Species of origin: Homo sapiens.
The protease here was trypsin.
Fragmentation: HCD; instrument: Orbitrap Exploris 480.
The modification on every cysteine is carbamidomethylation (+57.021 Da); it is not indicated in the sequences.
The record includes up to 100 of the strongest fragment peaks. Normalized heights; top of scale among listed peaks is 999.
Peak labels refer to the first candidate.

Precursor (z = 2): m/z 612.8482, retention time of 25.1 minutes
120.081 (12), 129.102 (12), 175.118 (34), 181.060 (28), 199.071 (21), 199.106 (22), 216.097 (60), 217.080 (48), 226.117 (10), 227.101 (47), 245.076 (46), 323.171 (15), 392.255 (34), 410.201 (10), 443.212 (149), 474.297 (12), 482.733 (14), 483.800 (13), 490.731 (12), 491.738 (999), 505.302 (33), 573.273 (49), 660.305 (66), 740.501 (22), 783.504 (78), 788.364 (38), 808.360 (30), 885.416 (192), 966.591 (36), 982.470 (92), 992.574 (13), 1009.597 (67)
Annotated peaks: 783.504: y7 | 1009.597: y9 | 216.097: b2 | 392.255: y7²⁺ | 505.302: y9²⁺ | 199.071: b2-NH3 | 992.574: y9-NH3 | 474.297: y4 | 129.102: y1-H2O
Possible identities:
1. SQPEPLVVK[+43.0058]GK - speculative
2. SQPEPLVVKGK[+43.0058] - speculative
Observed mass: 1223.682 Da